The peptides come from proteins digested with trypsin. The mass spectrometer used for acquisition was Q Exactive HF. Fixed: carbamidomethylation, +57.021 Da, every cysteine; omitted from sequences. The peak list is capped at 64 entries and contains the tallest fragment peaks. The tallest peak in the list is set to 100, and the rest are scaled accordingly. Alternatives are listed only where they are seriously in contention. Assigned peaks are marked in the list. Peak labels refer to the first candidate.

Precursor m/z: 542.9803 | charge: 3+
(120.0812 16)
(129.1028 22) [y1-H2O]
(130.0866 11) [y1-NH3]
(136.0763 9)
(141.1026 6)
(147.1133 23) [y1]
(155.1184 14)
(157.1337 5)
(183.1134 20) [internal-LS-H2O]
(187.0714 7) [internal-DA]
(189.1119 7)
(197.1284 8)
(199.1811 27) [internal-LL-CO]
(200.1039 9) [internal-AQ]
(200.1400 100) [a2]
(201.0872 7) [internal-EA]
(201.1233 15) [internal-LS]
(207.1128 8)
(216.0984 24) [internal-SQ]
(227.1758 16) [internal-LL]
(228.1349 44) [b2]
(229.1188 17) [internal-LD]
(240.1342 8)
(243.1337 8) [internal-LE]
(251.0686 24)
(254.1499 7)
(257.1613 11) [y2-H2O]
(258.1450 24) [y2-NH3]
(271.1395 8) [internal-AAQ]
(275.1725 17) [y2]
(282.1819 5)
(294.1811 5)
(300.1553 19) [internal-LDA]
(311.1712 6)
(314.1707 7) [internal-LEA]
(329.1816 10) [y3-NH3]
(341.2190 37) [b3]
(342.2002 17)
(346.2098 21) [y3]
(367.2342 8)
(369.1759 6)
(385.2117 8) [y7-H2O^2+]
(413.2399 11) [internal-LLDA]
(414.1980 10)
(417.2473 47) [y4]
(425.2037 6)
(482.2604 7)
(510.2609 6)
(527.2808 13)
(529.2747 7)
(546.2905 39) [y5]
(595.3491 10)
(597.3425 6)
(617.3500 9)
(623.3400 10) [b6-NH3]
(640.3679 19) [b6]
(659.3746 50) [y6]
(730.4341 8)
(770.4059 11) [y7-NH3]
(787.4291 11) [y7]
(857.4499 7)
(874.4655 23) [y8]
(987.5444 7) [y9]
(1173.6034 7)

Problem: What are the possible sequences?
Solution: NLLLDALSQLEAAQK (confidence 0.99)